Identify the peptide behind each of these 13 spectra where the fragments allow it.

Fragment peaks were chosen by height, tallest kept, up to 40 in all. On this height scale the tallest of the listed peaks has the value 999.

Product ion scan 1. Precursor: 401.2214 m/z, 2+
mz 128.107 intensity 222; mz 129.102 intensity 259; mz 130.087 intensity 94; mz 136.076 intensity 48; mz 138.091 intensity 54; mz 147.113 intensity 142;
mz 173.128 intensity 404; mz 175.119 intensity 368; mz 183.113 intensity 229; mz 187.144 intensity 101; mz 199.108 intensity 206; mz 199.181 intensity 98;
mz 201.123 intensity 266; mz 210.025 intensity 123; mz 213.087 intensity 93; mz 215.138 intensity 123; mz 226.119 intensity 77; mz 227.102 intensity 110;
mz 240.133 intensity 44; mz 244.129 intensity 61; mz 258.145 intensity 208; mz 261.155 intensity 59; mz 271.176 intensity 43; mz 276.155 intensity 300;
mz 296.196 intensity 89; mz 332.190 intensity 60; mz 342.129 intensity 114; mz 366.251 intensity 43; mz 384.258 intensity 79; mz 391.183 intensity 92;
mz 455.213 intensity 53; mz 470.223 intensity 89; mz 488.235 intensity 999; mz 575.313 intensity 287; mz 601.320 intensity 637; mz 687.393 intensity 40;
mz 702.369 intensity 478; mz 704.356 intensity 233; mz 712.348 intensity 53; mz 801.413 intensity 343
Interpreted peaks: 129.102 is y1-H2O, 130.087 is y1-NH3, 147.113 is y1, 173.128 is a2, 183.113 is b2-H2O, 187.144 is int(TL-CO), 201.123 is b2, 213.087 is int(PD), 215.138 is int(TL), 258.145 is y2-H2O, 276.155 is y2, 296.196 is b3-H2O, 342.129 is int(PDE), 391.183 is y3, 455.213 is int(LPDE), 470.223 is y4-H2O, 488.235 is y4, 601.320 is y5, 702.369 is y6
Leading candidate: VTLPDEK
Reliability: 0.99
Modifications: none
Chemical formula: C35H60N8O13
Order taken from the database: none

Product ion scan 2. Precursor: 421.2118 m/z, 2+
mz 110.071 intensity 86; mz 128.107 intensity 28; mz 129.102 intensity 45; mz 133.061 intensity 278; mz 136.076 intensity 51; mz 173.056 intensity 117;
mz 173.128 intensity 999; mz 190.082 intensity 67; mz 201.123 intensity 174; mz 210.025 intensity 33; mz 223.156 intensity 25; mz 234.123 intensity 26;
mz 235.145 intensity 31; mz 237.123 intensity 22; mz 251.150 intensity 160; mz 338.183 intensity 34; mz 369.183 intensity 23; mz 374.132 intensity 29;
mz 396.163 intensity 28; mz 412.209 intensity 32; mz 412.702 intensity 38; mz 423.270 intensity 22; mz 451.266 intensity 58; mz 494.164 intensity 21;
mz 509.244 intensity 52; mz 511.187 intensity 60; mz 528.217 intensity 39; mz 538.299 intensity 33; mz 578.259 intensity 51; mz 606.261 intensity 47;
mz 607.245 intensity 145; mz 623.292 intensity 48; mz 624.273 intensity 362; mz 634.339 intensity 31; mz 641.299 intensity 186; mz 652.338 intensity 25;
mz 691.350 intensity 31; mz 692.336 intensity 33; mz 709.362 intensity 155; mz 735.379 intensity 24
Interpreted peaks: 110.071 is Imm-H, 133.061 is y1, 173.056 is y2-NH3, 173.128 is a2, 190.082 is y2, 201.123 is b2, 223.156 is int(LH-CO), 251.150 is int(LH), 338.183 is int(LHS), 369.183 is y7-NH3++, 374.132 is y4-NH3, 396.163 is int(HSNG), 412.209 is precursor-H2O++, 412.702 is precursor-NH3++, 423.270 is a4, 451.266 is b4, 511.187 is y5-NH3, 528.217 is y5, 538.299 is b5, 623.292 is y6-H2O, 624.273 is y6-NH3, 641.299 is y6, 652.338 is b6, 691.350 is b7-H2O, 692.336 is b7-NH3, 709.362 is b7
Leading candidate: SLLHSNGN
Reliability: 0.99
Modifications: none
Chemical formula: C34H56N12O13
Order taken from the database: S1-L2

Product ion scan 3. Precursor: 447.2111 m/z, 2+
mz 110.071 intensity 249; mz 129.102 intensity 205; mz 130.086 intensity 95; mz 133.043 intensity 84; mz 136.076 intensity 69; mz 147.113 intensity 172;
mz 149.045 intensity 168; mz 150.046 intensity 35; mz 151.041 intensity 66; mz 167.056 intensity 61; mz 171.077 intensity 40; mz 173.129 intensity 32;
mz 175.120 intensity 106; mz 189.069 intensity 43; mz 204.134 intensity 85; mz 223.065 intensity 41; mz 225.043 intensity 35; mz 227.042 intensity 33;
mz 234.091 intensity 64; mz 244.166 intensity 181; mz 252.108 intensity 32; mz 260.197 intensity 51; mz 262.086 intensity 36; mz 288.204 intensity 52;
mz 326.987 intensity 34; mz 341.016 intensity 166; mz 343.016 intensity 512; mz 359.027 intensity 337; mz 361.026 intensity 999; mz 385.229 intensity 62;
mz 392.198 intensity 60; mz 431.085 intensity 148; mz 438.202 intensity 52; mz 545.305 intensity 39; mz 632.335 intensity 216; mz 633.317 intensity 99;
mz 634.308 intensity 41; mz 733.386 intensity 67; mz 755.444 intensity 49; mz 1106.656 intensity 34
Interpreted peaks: 133.043 is a1, 175.120 is y1, 234.091 is a2, 262.086 is b2, 288.204 is y2, 438.202 is precursor-H2O++, 545.305 is y4, 632.335 is y5, 733.386 is y6
Leading candidate: C(cam)TSQELR
Reliability: 0.85
Other possibilities: something else, probability 0.15
Modifications: carbamidomethylation on C1
Chemical formula: C34H60N12O14S
Order taken from the database: Q4-E5

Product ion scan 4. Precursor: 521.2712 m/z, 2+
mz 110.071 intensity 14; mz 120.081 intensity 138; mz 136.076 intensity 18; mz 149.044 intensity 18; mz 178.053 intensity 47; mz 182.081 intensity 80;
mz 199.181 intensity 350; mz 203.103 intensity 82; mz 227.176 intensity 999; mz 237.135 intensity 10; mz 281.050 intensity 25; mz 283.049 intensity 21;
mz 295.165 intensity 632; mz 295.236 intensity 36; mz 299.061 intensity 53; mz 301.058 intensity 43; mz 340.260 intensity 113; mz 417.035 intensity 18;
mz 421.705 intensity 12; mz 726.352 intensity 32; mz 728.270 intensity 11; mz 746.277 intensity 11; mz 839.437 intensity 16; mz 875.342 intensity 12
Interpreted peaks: 110.071 is Imm-H, 120.081 is Imm-F, 203.103 is y2, 237.135 is b2, 726.352 is b6, 839.437 is b7
Leading candidate: HVINFDLPS
Reliability: 0.40
Other possibilities: something else, probability 0.60

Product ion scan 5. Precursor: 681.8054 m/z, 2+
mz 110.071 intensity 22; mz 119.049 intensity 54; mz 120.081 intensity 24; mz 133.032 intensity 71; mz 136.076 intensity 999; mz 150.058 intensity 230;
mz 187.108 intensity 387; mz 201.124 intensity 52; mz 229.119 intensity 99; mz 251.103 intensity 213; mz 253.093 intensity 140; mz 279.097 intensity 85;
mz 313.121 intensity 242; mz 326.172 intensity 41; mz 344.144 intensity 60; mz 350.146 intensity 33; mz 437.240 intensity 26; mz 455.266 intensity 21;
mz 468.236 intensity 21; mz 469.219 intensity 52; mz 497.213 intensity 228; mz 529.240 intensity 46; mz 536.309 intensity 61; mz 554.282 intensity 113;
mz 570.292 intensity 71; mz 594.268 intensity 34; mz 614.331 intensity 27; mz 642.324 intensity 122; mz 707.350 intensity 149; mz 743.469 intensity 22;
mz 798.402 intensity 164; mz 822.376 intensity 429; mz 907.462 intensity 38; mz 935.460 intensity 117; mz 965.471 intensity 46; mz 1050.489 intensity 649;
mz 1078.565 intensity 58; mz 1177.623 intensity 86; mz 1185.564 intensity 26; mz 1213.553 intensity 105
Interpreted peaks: 110.071 is Imm-H, 120.081 is Imm-F, 136.076 is Imm-Y, 150.058 is y1, 201.124 is int(ID-CO), 229.119 is int(ID), 251.103 is int(DY-CO), 253.093 is b2, 279.097 is int(DY), 313.121 is y2, 326.172 is int(PID), 344.144 is int(DID), 350.146 is b3, 455.266 is int(PFPI), 468.236 is b8++, 469.219 is a4, 497.213 is b4, 554.282 is int(PIDID), 570.292 is int(PFPID), 594.268 is b5, 707.350 is b6, 822.376 is b7, 907.462 is a8, 935.460 is b8, 1050.489 is b9, 1185.564 is a10, 1213.553 is b10
Leading candidate: DHPFPIDIDYM
Reliability: 0.99
Modifications: none
Chemical formula: C63H87N13O19S
Order taken from the database: D1-H2

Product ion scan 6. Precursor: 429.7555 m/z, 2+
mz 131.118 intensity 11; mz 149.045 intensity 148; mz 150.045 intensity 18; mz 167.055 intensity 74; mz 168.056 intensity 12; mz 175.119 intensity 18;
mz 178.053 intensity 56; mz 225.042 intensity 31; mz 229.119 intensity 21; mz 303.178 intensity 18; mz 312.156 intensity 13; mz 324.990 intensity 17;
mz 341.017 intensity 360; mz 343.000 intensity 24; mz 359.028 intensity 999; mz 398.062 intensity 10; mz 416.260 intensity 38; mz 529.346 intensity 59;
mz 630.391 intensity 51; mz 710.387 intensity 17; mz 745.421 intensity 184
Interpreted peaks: 175.119 is y1, 229.119 is b2, 303.178 is y2, 312.156 is b3-H2O, 416.260 is y3, 529.346 is y4, 630.391 is y5
Leading candidate: VETILQR
Reliability: 0.90
Modifications: none
Chemical formula: C37H67N11O12
Order taken from the database: V1-E2

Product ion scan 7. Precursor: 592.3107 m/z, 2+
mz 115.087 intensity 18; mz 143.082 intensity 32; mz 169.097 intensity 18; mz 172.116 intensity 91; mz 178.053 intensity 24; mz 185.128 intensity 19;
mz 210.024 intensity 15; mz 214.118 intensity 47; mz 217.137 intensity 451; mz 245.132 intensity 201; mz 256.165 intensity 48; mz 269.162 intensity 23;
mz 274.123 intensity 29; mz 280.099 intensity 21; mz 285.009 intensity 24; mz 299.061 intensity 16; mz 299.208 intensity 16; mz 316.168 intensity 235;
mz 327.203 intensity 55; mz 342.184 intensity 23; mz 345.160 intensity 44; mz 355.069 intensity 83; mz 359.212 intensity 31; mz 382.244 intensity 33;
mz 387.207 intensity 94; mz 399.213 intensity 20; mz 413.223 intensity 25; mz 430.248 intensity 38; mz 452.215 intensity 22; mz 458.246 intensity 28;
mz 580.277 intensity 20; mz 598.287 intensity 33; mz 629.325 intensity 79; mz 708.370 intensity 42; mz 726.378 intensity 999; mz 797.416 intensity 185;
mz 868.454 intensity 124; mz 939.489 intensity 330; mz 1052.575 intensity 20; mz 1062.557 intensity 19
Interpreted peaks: 115.087 is int(AA-CO), 143.082 is int(AA), 169.097 is int(AP), 185.128 is int(LA), 214.118 is int(AAA), 217.137 is a2, 245.132 is b2, 256.165 is int(LAA), 316.168 is b3, 327.203 is int(LAAA), 359.212 is a4, 387.207 is b4, 399.213 is y7++, 430.248 is a5, 452.215 is int(PPQE), 458.246 is b5, 580.277 is int(PPQEQ), 629.325 is y5, 708.370 is y6-H2O, 726.378 is y6, 797.416 is y7, 868.454 is y8, 939.489 is y9, 1052.575 is y10
Leading candidate: MLAAAPPQEQK
Reliability: 0.99
Modifications: none
Chemical formula: C51H86N14O16S
Order taken from the database: P7-K11

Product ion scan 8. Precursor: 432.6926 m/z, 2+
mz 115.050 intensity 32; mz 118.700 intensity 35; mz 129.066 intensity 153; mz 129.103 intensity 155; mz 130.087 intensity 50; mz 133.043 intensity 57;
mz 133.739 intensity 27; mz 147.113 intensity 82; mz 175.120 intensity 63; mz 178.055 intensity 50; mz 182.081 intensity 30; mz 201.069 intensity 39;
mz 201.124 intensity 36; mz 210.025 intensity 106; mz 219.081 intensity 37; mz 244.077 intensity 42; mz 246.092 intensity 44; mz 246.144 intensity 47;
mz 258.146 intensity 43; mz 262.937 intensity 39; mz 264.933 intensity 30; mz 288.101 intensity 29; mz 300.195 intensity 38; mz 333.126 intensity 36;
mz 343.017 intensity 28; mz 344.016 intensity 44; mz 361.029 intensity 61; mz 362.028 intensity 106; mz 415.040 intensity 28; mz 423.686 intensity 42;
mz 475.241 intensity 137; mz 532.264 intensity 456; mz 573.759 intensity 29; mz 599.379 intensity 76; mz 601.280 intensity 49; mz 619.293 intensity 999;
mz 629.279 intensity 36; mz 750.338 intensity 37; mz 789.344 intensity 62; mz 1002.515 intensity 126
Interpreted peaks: 115.050 is b2, 175.120 is y1, 201.069 is int(MS-H2O), 219.081 is int(MS), 246.092 is b3, 333.126 is b4, 423.686 is precursor-H2O++, 475.241 is y4, 532.264 is y5, 601.280 is y6-H2O, 619.293 is y6, 750.338 is y7, 789.344 is y8-H2O
Leading candidate: GGMSGGGWR
Reliability: 0.99
Modifications: none
Chemical formula: C35H53N13O11S
Order taken from the database: G6-W8

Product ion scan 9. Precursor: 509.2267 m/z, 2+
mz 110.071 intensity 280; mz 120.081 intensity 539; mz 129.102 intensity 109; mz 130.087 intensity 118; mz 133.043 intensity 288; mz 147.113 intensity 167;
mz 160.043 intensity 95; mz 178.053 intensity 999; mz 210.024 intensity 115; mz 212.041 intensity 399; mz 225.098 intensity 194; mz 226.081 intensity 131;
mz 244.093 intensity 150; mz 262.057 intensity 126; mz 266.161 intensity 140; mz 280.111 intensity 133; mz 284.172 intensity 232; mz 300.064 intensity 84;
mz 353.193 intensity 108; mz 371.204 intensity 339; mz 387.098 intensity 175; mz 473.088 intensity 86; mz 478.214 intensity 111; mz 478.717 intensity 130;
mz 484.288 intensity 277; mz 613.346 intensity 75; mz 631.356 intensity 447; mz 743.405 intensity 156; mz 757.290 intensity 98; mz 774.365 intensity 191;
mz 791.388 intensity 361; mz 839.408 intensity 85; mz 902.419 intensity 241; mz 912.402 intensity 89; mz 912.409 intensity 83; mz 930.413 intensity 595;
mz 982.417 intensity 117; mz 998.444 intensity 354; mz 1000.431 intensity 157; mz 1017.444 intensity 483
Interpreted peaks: 110.071 is Imm-H, 120.081 is Imm-F, 129.102 is y1-H2O, 130.087 is y1-NH3, 133.043 is Imm-C(cam), 147.113 is y1, 266.161 is y2-H2O, 284.172 is y2, 353.193 is y3-H2O, 371.204 is y3, 387.098 is b3, 484.288 is y4, 613.346 is y5-H2O, 631.356 is y5, 774.365 is y6-NH3, 791.388 is y6, 902.419 is y7-H2O, 1017.444 is precursor
Leading candidate: N(-nh3)EC(cam)FLSHK
Reliability: 0.75
Other possibilities: something else, probability 0.25

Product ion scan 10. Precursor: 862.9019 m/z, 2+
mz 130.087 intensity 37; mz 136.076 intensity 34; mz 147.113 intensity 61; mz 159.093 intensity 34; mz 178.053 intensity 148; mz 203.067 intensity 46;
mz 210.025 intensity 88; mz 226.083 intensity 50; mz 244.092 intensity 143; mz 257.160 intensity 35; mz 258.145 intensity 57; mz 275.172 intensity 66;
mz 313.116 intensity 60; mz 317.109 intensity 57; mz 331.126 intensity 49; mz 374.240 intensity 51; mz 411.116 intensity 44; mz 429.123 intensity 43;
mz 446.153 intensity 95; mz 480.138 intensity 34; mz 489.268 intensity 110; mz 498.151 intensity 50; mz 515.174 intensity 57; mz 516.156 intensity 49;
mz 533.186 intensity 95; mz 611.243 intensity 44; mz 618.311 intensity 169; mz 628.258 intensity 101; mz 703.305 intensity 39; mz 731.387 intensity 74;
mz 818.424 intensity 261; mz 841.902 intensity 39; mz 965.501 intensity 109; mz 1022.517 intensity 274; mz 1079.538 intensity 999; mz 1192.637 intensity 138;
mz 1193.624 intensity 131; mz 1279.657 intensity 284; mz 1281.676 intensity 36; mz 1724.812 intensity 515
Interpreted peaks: 130.087 is y1-NH3, 147.113 is y1, 203.067 is b2, 226.083 is int(NE-H2O), 244.092 is int(NE), 257.160 is y2-H2O, 258.145 is y2-NH3, 275.172 is y2, 313.116 is int(NES-H2O), 317.109 is b3, 331.126 is int(NES), 374.240 is y3, 429.123 is b4-NH3, 446.153 is b4, 489.268 is y4, 515.174 is b5-H2O, 516.156 is b5-NH3, 533.186 is b5, 618.311 is y5, 628.258 is b6-H2O, 818.424 is y7, 965.501 is y8, 1022.517 is y9, 1079.538 is y10, 1279.657 is y12, 1724.812 is precursor
Leading candidate: SDNESLGGFSIEDVQK
Reliability: 0.99
Modifications: none
Chemical formula: C72H113N19O30
Order taken from the database: S1-D2, S10-I11

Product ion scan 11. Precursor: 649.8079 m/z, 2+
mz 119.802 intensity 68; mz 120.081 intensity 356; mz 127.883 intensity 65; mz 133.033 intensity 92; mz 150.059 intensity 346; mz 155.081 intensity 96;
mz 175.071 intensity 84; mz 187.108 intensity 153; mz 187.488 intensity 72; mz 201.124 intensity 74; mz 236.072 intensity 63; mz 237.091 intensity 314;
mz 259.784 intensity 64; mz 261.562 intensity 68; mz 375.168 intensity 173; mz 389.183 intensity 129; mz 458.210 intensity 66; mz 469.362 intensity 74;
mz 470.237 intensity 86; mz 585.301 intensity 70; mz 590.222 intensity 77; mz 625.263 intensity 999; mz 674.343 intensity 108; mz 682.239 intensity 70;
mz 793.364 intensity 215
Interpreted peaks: 120.081 is Imm-F, 150.059 is y1, 155.081 is int(PG), 175.071 is int(SS), 201.124 is b2, 237.091 is y2, 389.183 is int(PGFS), 585.301 is b6-H2O, 625.263 is y6, 674.343 is b7, 793.364 is y8
Leading candidate: ISFGTPAPGFSSM
Reliability: 0.85
Other possibilities: something else, probability 0.15
Modifications: none
Chemical formula: C59H87N13O18S
Order taken from the database: I1-S2, F3-T5, P6-A7, P8-S11

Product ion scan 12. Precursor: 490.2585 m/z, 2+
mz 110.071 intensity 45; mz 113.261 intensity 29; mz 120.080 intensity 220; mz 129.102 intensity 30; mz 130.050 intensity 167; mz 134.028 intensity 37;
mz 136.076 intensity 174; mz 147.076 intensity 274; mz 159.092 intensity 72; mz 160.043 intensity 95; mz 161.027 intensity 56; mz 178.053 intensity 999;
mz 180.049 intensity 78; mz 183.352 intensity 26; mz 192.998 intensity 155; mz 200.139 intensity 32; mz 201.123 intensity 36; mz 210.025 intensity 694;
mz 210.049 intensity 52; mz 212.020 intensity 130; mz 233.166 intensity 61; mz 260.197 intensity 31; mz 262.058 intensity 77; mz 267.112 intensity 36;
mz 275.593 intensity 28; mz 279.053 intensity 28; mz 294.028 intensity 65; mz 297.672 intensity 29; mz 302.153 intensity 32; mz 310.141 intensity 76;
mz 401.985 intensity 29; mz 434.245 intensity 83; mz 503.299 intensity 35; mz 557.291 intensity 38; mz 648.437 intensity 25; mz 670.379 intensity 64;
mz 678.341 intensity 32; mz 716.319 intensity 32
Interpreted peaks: 130.050 is y1-NH3, 136.076 is Imm-Y, 147.076 is y1, 310.141 is y2, 557.291 is b5, 670.379 is b6
Leading candidate: KEDALLYQ
Reliability: 0.50
Other possibilities: something else, probability 0.50

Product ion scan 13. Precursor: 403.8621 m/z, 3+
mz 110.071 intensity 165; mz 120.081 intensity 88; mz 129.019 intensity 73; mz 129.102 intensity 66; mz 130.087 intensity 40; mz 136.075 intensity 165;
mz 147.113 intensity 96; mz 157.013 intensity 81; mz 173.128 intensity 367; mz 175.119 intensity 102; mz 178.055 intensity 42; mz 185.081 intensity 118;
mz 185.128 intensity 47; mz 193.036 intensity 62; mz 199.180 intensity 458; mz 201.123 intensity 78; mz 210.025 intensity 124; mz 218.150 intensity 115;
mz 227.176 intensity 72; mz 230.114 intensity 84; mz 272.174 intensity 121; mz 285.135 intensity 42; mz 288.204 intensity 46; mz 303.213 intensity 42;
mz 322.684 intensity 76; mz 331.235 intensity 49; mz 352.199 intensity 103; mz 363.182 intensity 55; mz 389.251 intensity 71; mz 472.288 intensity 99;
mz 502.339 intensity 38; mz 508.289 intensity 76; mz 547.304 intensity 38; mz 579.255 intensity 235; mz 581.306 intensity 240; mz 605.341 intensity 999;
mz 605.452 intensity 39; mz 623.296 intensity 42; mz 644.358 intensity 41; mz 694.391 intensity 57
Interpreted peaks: 110.071 is Imm-H, 120.081 is Imm-F, 129.102 is y1-H2O, 130.087 is y1-NH3, 136.075 is Imm-Y, 147.113 is y1, 201.123 is y2-NH3, 218.150 is y2, 331.235 is y3
Leading candidate: AFHYC(cam)EAIAK
Reliability: 0.50
Other possibilities: something else, probability 0.50

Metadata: Sample organism: Homo sapiens. The study asks how the ubiquitin ligase adaptor SPOP modifies ZMYND8 in clear cell renal cell carcinoma and drives mTOR inhibitor resistance. For this dataset, tagged ZMYND8 was co-expressed with ubiquitin and SPOP in 293T cells and immunopurified (anti-HA or anti-Flag) to map ubiquitination sites. The protease used was trypsin. The data come from LTQ Orbitrap Elite. Processing: isotope clusters collapsed and converted to charge 1; other peaks left as measured.